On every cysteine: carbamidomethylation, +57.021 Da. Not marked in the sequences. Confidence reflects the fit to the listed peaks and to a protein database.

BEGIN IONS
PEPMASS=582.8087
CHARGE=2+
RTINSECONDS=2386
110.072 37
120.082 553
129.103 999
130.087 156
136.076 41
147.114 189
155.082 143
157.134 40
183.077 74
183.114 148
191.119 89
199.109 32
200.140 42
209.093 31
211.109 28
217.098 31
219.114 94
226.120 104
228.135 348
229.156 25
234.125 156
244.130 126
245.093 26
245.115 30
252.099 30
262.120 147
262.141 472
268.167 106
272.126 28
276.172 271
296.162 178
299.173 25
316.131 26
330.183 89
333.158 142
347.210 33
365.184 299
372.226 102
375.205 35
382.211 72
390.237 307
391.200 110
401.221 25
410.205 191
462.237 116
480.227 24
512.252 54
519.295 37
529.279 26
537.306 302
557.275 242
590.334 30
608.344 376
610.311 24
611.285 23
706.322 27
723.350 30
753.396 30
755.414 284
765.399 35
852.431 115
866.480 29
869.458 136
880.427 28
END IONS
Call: (pyro)-QALNFAFKDK
Conf.: confident
Modifications: cyclisation to pyroglutamate on the N-terminus
Elemental formula: C55H81N13O15
Calculated mass: 1163.5975 Da
Error: +4.6 ppm
Share of listed intensity explained: 84%
Bond coverage: 8 of 9
Measured neutral mass: 1163.603 Da
Annotated peaks: 129.10 is y1-H2O, 120.08 is imm. F, 262.14 is y2, 608.34 is y5, 228.14 is internal LN, 390.24 is y3, 537.31 is y4, 755.41 is y6, 276.17 is internal FK, 557.28 is b5, 410.21 is b4, 147.11 is y1, 296.16 is b3, 234.13 is internal NF-CO, 130.09 is y1-NH3, 262.12 is internal NF, 155.08 is a2, 333.16 is internal NFA, 869.46 is y7, 244.13 is y2-H2O, 462.24 is internal AFKD, 852.43 is y7-NH3, 391.20 is internal FKD, 268.17 is a3, 372.23 is y3-H2O, 219.11 is internal FA, 191.12 is internal FA-CO, 183.08 is b2, 382.21 is a4, 200.14 is internal LN-CO, 519.30 is y4-H2O, 375.21 is internal LNF, 347.21 is internal AFK, 245.12 is y2-NH3, 590.33 is y5-H2O, 529.28 is a5, 299.17 is internal ALN, 480.23 is internal NFAF, 611.29 is b6-NH3

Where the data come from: The sample comes from Homo sapiens. Sample details: clinical group: histologically normal; time: adult; material: B cells; extract: basic reversed-phase peptide fractionation; method: basic reversed-phase fractionation, LTQ Orbitrap Velos; fraction: 21. Frag. method: HCD.